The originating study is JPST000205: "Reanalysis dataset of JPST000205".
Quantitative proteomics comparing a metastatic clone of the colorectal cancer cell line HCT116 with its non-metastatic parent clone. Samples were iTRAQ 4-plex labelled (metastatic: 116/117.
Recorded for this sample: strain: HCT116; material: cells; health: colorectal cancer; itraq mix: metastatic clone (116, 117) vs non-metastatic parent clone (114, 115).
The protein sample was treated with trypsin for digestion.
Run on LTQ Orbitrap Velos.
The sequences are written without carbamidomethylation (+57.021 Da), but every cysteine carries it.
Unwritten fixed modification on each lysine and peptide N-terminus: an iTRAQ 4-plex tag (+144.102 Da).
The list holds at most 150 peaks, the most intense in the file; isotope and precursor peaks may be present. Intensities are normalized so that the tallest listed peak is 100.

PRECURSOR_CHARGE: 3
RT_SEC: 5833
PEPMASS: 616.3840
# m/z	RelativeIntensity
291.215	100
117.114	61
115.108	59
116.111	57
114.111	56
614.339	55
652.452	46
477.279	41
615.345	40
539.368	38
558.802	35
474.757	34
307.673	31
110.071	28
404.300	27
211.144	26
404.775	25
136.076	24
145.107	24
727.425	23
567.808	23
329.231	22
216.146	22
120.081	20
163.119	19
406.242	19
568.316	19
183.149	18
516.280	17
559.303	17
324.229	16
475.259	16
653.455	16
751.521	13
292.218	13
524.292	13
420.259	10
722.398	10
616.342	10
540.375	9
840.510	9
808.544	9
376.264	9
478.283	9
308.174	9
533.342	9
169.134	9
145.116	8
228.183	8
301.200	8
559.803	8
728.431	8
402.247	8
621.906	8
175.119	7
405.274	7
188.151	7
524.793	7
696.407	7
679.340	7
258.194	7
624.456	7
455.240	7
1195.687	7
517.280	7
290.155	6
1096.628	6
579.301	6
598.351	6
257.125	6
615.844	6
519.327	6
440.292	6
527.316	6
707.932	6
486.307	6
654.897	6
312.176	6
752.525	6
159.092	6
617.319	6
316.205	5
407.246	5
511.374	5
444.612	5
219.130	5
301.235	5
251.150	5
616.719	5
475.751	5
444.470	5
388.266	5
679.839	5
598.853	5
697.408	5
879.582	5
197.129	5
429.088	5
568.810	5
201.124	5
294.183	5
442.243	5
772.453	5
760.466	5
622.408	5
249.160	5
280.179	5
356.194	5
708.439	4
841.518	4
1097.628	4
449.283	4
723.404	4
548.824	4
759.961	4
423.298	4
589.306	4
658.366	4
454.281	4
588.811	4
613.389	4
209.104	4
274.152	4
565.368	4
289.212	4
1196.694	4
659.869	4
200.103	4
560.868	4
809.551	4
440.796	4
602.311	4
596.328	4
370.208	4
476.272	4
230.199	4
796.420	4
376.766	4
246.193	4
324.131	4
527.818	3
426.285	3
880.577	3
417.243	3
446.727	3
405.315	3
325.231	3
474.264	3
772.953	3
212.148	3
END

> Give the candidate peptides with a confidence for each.
* ALPLIVGAQLIHADK, very high, 99%

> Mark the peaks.
110.071 imm. H, 114.111 tag reporter, 115.108 tag reporter, 116.111 tag reporter, 117.114 tag reporter, 183.149 int. LP-CO, 188.151 a1, 200.103 int. AQ, 209.104 int. HA, 211.144 int. LP, 212.148 int. LP M+1, 216.146 b1, 251.150 int. IH, 257.125 int. GAQ, 291.215 y1, 292.218 y1 M+1, 301.235 a2, 307.673 y4(2+), 308.174 y4(2+) M+1, 324.131 int. HAD, 324.229 int. LPL, 325.231 int. LPL M+1, 329.231 b2, 356.194 int. VGAQ, 370.208 int. GAQL, 406.242 y2, 407.246 y2 M+1, 423.298 int. PLIV, 426.285 b3, 476.272 y7-NH3(2+), 477.279 y3, 478.283 y3 M+1, 511.374 a4, 539.368 b4, 540.375 b4 M+1, 596.328 y4-H2O, 598.351 y10(2+), 598.853 y10(2+) M+1, 614.339 y4, 615.345 y4 M+1, 624.456 a5, 652.452 b5, 653.455 b5 M+1, 654.897 y11(2+), 727.425 y5, 728.431 y5 M+1, 751.521 b6, 752.525 b6 M+1, 759.961 y13(2+), 760.466 y13(2+) M+1, 808.544 b7, 809.551 b7 M+1, 840.510 y6, 841.518 y6 M+1, 879.582 b8, 1096.628 y9, 1097.628 y9 M+1, 1195.687 y10, 1196.694 y10 M+1

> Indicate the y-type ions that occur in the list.
y1, y2, y3, y4, y5, y6, y9, y10, y11 and y13.

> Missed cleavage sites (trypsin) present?
There are none.